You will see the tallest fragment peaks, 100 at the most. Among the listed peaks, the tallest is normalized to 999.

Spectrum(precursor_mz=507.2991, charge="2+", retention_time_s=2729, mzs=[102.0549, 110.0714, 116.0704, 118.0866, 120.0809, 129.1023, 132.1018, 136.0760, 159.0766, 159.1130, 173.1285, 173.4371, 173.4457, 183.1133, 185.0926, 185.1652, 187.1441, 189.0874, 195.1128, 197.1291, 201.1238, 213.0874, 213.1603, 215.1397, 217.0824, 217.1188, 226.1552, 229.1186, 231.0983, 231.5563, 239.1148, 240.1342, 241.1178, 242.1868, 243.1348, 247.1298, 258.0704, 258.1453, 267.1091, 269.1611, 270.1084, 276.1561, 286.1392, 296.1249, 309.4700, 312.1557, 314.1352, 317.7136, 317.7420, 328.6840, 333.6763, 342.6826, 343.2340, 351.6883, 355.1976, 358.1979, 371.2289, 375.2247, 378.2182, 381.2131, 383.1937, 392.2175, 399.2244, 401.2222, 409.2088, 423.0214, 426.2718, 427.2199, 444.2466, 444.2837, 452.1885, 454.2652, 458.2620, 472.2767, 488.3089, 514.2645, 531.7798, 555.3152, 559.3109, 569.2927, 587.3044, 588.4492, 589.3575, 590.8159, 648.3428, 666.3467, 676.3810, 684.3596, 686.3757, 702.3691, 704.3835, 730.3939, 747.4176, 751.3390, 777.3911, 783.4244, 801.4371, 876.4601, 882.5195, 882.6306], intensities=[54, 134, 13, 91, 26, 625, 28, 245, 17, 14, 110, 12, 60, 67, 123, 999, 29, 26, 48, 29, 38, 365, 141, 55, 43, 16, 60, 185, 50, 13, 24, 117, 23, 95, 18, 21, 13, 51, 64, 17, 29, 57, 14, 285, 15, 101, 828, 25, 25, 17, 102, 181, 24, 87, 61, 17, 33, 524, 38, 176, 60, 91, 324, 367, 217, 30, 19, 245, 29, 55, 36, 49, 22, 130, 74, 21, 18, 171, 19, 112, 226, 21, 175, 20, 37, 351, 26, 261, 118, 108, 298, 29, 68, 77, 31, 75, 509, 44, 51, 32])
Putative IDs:
- VIPDTIKEV (0.99)
Modifications: none | Elemental formula: C46H80N10O15 | Calculated mass: 1012.5805 Da | Bond coverage: 7 of 8 | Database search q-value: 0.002 | Source protein: E3 ubiquitin-protein ligase HUWE1 (HUWE1, Q7Z6Z7) | Species: Homo sapiens | Order taken from the database: V1-I2
Annotated peaks: 102.0549 -> immonium E | 118.0866 -> y1 | 185.1652 -> a2 | 213.1603 -> b2 | 229.1186 -> y2-18 | 247.1298 -> y2 | 296.1249 -> int. PDT-18 | 314.1352 -> int. PDT | 343.2340 -> int. TIK | 358.1979 -> y3-17 | 371.2289 -> int. IKE | 375.2247 -> y3 | 392.2175 -> y7-18^2 | 401.2222 -> y7^2 | 427.2199 -> int. IPDT | 458.2620 -> int. DTIK | 472.2767 -> int. TIKE | 488.3089 -> y4 | 555.3152 -> int. PDTIK | 589.3575 -> y5 | 684.3596 -> int. PDTIKE | 686.3757 -> y6-18 | 704.3835 -> y6 | 783.4244 -> y7-18 | 801.4371 -> y7

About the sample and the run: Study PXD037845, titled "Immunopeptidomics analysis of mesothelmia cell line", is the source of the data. The origin of the sample is Homo sapiens. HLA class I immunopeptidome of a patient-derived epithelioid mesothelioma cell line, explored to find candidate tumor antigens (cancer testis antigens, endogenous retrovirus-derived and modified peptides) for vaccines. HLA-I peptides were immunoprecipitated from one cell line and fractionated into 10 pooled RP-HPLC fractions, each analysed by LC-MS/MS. Enzyme field: none; sample not digested. MS/MS acquired on Orbitrap Fusion.